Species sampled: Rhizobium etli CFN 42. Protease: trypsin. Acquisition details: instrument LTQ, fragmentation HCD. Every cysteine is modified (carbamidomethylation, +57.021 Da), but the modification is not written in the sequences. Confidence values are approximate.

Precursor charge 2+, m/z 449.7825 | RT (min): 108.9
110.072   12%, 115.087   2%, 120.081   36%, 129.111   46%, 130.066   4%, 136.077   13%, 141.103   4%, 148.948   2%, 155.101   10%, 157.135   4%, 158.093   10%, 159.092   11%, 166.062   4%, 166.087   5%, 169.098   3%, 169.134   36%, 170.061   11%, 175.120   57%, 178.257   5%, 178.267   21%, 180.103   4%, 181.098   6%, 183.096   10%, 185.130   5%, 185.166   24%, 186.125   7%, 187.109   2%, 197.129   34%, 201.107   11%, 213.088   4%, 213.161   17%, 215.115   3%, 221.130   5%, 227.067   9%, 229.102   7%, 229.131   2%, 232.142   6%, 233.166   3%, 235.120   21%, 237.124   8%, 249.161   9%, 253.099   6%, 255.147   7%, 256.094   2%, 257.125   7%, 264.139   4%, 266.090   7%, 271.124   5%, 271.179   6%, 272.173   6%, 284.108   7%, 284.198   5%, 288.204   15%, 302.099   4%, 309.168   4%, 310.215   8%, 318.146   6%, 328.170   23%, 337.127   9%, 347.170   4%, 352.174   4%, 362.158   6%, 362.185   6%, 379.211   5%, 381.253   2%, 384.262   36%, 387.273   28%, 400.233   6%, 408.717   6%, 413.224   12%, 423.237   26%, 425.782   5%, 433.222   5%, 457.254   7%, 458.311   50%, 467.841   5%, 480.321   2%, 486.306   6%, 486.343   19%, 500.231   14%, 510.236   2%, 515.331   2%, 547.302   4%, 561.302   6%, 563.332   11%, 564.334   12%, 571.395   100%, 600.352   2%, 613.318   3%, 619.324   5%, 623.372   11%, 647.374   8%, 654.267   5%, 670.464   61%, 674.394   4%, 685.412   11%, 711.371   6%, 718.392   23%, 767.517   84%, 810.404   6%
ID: MPVIAVIR (confidence 99%)
Modified residues: none; Elemental formula: C41H75N11O9S; Theoretical neutral mass: 897.5470 Da; Share of listed intensity explained: 50%; Bond coverage: 7 of 7; Protein: Hydrogenobyrinate a,c-diamide synthase (cobB, Q2K7C6); Position in protein: 168-175; Precursor neutral mass: 897.550 Da; Stretches of unproven order: none
Peak labels: 571.40 y5 | 767.52 y7 | 670.46 y6 | 175.12 y1 | 458.31 y4 | 169.13 internal PV-28 | 384.26 y7^2+ | 197.13 internal PV | 387.27 y3 | 185.17 internal VI-28 | 328.17 b3 | 213.16 internal VI | 288.20 y2 | 201.11 a2 | 158.09 y1-17 | 310.22 internal PVI | 229.10 b2 | 271.18 y2-17 | 284.20 internal VIA | 185.13 internal IA | 157.14 internal IA-28 | 381.25 internal PVIA | 480.32 internal PVIAV